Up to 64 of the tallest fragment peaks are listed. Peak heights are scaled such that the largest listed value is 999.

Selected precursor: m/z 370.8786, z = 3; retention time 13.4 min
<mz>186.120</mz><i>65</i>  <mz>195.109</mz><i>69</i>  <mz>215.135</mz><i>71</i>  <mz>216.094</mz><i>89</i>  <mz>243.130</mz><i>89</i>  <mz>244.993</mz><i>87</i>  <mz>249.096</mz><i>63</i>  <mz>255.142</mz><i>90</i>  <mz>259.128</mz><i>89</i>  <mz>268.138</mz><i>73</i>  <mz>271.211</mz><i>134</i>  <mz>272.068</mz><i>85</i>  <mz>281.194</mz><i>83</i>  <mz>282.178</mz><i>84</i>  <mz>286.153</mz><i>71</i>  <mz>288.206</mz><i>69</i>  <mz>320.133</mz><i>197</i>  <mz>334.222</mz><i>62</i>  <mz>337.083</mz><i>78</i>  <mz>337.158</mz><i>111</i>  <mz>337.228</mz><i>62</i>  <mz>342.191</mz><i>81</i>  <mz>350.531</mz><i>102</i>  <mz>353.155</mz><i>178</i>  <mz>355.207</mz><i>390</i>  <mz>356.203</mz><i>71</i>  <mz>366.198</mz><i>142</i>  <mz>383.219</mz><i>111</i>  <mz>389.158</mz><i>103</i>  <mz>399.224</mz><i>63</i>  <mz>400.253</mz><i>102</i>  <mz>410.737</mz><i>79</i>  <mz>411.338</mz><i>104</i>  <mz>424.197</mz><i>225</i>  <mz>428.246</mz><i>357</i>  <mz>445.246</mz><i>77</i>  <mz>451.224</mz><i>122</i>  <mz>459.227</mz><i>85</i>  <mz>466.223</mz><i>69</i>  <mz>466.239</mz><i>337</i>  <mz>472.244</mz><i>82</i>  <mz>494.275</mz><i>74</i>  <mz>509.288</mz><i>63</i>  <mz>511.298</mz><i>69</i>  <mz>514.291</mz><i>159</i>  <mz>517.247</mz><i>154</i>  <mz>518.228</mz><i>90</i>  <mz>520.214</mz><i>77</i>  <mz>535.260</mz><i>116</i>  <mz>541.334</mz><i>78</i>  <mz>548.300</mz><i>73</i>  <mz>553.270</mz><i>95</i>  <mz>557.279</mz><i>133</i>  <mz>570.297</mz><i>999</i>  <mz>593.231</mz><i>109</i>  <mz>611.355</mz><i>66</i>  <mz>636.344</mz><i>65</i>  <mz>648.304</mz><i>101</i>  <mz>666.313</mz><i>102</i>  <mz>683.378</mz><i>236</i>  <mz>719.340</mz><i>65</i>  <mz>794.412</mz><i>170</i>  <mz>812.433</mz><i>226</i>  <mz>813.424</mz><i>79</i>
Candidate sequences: {"[+57.0215]-KIEISQHAK": "strong, 85%", "other": "very weak, 15%"}
Formula: C48H83N15O15; Precursor error: -4.8 ppm; Bond coverage: 5 of 8; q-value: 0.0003; From protein: Large ribosomal subunit protein eL43 (RPL37A, P61513); Residues: 28-36; Taxon: Homo sapiens; Order taken from the database: S5-Q6, H7-K9
Ions assigned:
570.297  y5
355.207  y3
428.246  b3
466.239  y4-NH3
683.378  y6
812.433  y7
353.155  SQH internal
794.412  y7-H2O
271.211  a2
337.158  QHA internal
400.253  a3
553.270  y5-NH3
216.094  SQ internal
243.130  IE internal
282.178  b2-NH3
281.194  b2-H2O
342.191  y6++
541.334  b4
215.135  IE-CO internal
186.120  b1

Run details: The material is from Homo sapiens. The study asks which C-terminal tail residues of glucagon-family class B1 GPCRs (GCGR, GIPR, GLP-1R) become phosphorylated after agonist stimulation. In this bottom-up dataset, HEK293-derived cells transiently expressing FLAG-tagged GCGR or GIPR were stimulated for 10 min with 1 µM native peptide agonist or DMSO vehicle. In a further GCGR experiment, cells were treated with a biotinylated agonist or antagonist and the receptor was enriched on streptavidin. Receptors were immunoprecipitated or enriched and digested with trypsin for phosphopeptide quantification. Conditions of this sample: strain: FreeStyle 293-F; material: cells; treatment: glucagon (1-29); dose: 1 µM; time: 10 min. Protease: trypsin.